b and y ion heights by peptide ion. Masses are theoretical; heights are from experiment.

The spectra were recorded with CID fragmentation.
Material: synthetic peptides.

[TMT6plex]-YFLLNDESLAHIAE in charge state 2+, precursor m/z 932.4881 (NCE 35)
393.234	1	b1
469.241	3	y4
540.302	4	b2
653.362	7	y6
736.375	1	y13²⁺
740.394	2	y7
766.901	100	b11²⁺
823.443	64	b12²⁺
858.962	60	b13²⁺
869.436	6	y8
880.513	4	b5
995.540	9	b6
1098.506	1	y10
1124.583	5	b7
1211.590	5	y11
1324.674	6	y12
1395.736	23	b10

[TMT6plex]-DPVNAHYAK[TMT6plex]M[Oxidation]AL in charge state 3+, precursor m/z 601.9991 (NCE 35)
345.197	37	b1
350.174	1	y3
432.232	76	b6²⁺
442.250	6	b2
471.270	7	y6²⁺
513.764	100	b7²⁺
539.799	14	y7²⁺
541.318	11	b3
549.282	40	b8²⁺
575.318	39	y8²⁺
632.339	4	y9²⁺
655.361	27	b4
681.874	3	y10²⁺
707.432	24	y4
726.398	99	b5
727.911	43	b9²⁺
730.400	51	y11²⁺
778.469	61	y5
863.457	17	b6
941.533	46	y6
1078.592	3	y7

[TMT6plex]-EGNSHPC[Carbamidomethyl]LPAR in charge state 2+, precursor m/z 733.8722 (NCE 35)
246.156	1	y2
343.209	13	y3
357.192	1	y6²⁺
359.213	16	b1
377.688	7	b5²⁺
416.234	5	b2
456.293	7	y4
506.229	16	b7²⁺
526.259	2	y9²⁺
530.277	21	b3
554.769	7	y10²⁺
562.771	24	b8²⁺
611.298	1	b9²⁺
616.324	10	y5
617.309	24	b4
646.816	8	b10²⁺
713.376	100	y6
754.368	54	b5
850.435	17	y7
851.421	9	b6
937.467	17	y8
1011.452	3	b7
1051.510	5	y9
1108.532	28	y10
1124.536	22	b8
1292.625	14	b10

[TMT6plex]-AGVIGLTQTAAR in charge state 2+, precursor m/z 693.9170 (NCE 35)
246.156	1	y2
301.207	21	b1
317.193	3	y3
358.229	36	b2
418.241	5	y4
457.297	90	b3
543.817	1	y11²⁺
546.299	7	y5
570.381	60	b4
627.403	35	b5
647.347	22	y6
740.487	47	b6
760.431	11	y7
817.453	91	y8
841.534	21	b7
930.537	100	y9
969.593	15	b8
1029.605	14	y10
1070.641	11	b9
1086.627	60	y11
1141.678	13	b10
1212.715	27	b11

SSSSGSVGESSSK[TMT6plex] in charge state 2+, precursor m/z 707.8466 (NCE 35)
262.103	2	b3
349.135	1	b4
376.276	14	y1
412.222	2	y6²⁺
461.756	4	y7²⁺
463.308	21	y2
493.189	3	b6
505.272	4	y8²⁺
533.783	2	y9²⁺
550.340	28	y3
577.299	20	y10²⁺
592.257	16	b7
620.815	15	y11²⁺
637.372	63	y4
649.279	4	b8
664.331	7	y12²⁺
766.414	18	y5
778.321	19	b9
823.436	100	y6
865.353	8	b10
922.504	23	y7
952.385	7	b11
1009.536	9	y8
1039.417	5	b12
1066.558	9	y9
1153.590	2	y10
1240.622	4	y11

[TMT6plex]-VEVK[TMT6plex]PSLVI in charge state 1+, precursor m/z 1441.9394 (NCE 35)
458.281	9	b2
557.350	9	b3
885.597	11	y6
914.608	100	b4
984.665	9	y7
1011.660	2	b5
1098.692	5	b6
1113.708	7	y8
1211.776	14	b7
1310.845	15	b8

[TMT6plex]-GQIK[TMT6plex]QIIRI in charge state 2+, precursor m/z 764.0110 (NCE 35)
287.192	8	b1
288.203	8	y2
401.287	8	y3
415.250	16	b2
443.300	5	b4²⁺
500.347	14	y6²⁺
507.329	25	b5²⁺
514.371	8	y4
528.334	12	b3
556.889	7	y7²⁺
563.871	55	b6²⁺
620.413	43	b7²⁺
620.919	34	y8²⁺
642.430	15	y5
698.464	100	b8²⁺
885.592	17	b4
999.688	19	y6
1013.651	12	b5
1112.772	13	y7
1126.735	11	b6
1239.819	23	b7
1240.830	17	y8

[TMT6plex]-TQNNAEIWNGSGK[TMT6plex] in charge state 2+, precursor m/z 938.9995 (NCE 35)
376.276	14	y1
433.297	7	y2
459.276	3	b2
520.329	11	y3
573.319	5	b3
577.351	31	y4
687.362	36	b4
691.394	45	y5
709.865	4	y11²⁺
758.399	16	b5
877.473	100	y6
887.442	60	b6
990.557	36	y7
1000.526	66	b7
1119.600	21	y8
1186.605	24	b8
1190.637	18	y9
1300.648	26	b9
1304.680	15	y10
1418.723	10	y11
1501.723	7	b12
1546.781	5	y12

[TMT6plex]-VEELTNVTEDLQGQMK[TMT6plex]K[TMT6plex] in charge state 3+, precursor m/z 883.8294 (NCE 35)
329.239	9	b1
367.270	1	y2²⁺
376.276	26	y1
432.791	4	y3²⁺
458.281	16	b2
496.820	3	y4²⁺
525.331	18	y5²⁺
587.324	27	b3
589.360	12	y6²⁺
645.902	100	y7²⁺
700.408	21	b4
703.416	22	y8²⁺
733.534	18	y2
767.937	8	y9²⁺
801.456	14	b5
818.461	30	y10²⁺
864.574	20	y3
867.995	11	y11²⁺
915.498	26	b6
925.016	15	y12²⁺
975.540	22	y13²⁺
992.633	6	y4
1014.567	31	b7
1032.082	25	y14²⁺
1049.654	42	y5
1096.604	18	y15²⁺
1115.615	9	b8
1137.606	23	b16²⁺
1161.125	23	y16²⁺
1177.713	13	y6
1244.657	8	b9
1290.797	7	y7
1359.684	34	b10
1405.824	5	y8
1472.768	6	b11
1534.866	3	y9
1600.827	3	b12
1635.914	4	y10
1657.848	1	b13

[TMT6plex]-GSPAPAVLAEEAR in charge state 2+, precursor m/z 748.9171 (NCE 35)
246.156	22	y2
287.192	11	b1
344.685	2	y6²⁺
374.224	36	b2
375.199	14	y3
471.276	1	b3
478.264	1	y9²⁺
504.241	4	y4
542.314	37	b4
575.278	8	y5
639.366	1	b5
688.362	12	y6
710.403	24	b6
787.431	6	y7
809.472	36	b7
858.468	3	y8
922.556	24	b8
955.521	49	y9
993.593	18	b9
1026.558	9	y10
1122.636	29	b10
1123.611	100	y11
1210.643	15	y12
1251.678	46	b11
1322.715	14	b12